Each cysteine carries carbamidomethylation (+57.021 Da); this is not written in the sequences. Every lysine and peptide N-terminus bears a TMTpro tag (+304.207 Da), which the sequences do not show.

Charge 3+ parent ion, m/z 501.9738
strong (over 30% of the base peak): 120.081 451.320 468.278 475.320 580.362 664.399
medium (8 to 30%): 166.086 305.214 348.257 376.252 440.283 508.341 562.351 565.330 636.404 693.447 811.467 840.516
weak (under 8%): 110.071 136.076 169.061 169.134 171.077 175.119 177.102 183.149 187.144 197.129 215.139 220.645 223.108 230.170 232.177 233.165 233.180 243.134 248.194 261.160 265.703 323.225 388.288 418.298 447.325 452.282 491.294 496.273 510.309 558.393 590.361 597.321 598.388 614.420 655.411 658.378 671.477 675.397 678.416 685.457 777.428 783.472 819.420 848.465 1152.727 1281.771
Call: YPVFLEK
Certainty: 0.99
Elemental formula: C61[13C]14H116N10[15N]4O17
Precursor error: +0.1 ppm
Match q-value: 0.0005
Source protein: 26S proteasome non-ATPase regulatory subunit 5 (Psmd5, G3V8G2)
Protein positions: 293-299
Measured neutral mass: 1502.900 Da
Fragment annotation: 120.081 imm F; 136.076 imm Y; 169.134 internal PV-CO; 197.129 internal PV; 215.139 internal LE-CO; 233.165 internal FL-CO; 243.134 internal LE; 261.160 internal FL; 305.214 tag ion; 440.283 a1; 451.320 y1; 468.278 b1; 510.309 y6-NH3++; 562.351 y2-H2O; 565.330 b2; 580.362 y2; 636.404 a3; 664.399 b3; 693.447 y3; 783.472 a4; 811.467 b4; 840.516 y4

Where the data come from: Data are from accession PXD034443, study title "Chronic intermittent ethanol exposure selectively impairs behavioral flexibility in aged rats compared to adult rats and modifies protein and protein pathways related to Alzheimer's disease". Sample species: Rattus norvegicus. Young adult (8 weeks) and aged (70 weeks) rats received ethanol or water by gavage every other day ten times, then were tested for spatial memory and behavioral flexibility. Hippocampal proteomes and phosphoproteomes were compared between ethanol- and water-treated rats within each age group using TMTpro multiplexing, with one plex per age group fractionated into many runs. The sample: material: hippocampus; time: young adult (8 weeks old at start); tmt mix: ethanol gavage and water gavage rats; fraction: 14. The digest was prepared with trypsin. Acquired on Q Exactive HF.